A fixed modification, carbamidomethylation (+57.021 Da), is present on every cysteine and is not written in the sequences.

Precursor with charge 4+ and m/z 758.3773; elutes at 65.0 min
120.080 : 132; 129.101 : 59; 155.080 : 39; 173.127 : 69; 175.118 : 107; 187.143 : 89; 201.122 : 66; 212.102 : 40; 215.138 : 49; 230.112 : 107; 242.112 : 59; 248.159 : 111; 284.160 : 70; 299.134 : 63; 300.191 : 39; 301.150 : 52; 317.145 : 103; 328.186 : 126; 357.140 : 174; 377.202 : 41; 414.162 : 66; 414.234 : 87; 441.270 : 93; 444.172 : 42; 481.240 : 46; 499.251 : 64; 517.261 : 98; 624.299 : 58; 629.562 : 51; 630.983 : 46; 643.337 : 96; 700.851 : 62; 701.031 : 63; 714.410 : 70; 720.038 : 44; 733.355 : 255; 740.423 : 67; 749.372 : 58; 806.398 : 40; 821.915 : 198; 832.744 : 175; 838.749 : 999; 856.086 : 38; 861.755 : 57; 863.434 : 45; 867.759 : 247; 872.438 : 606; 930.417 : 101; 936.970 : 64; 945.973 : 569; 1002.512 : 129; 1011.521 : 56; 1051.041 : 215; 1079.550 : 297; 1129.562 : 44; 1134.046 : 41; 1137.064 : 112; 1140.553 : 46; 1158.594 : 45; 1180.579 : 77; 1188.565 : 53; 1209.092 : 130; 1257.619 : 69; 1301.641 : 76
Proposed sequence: LSTQSPGSDGPLFTELDRPNGKPCVETK
Confidence in the match: 99%
Formula: C129H208N36O46S; Matched intensity: 79%; Bonds covered: 18 of 27; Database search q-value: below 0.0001; Protein: Bifunctional nuclease 1 (KIW84_050521, A0A9D5ACI1); Position in protein: 256-283; Organism: Pisum sativum; Neutral mass: 3029.480 Da
Assignments: {"248.159": "y2", "377.202": "y3", "733.355": "y6", "1129.562": "y10", "643.337": "y11²⁺", "700.851": "y12²⁺", "821.915": "y14²⁺", "872.438": "y15²⁺", "945.973": "y16²⁺", "630.983": "y16³⁺", "1002.512": "y17²⁺", "1051.041": "y18²⁺", "701.031": "y18³⁺", "1079.550": "y19²⁺", "720.038": "y19³⁺", "1137.064": "y20²⁺", "1180.579": "y21²⁺", "1209.092": "y22²⁺", "806.398": "y22³⁺", "1257.619": "y23²⁺", "838.749": "y23³⁺", "867.759": "y24³⁺", "201.122": "b2", "517.261": "b5", "930.417": "b10", "1140.553": "b12", "129.101": "y1-H2O", "863.434": "y15-H2O²⁺", "936.970": "y16-H2O²⁺", "284.160": "b3-H2O", "499.251": "b5-H2O", "173.127": "a2", "155.080": "int. PG", "212.102": "int. PN", "230.112": "int. TQ", "242.112": "int. SPG", "299.134": "int. STQ-H2O", "317.145": "int. STQ", "357.140": "int. PGSD", "414.162": "int. PGSDG", "120.080": "imm. F"}

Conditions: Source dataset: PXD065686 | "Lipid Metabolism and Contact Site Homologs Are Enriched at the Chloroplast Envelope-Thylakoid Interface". The specimen is from Lathyrus oleraceus. The sample: material: chloroplast membrane fraction; extract: sucrose gradient membrane fraction, in-gel tryptic digest. The protein sample was treated with trypsin for digestion. Which instrument? Orbitrap Eclipse.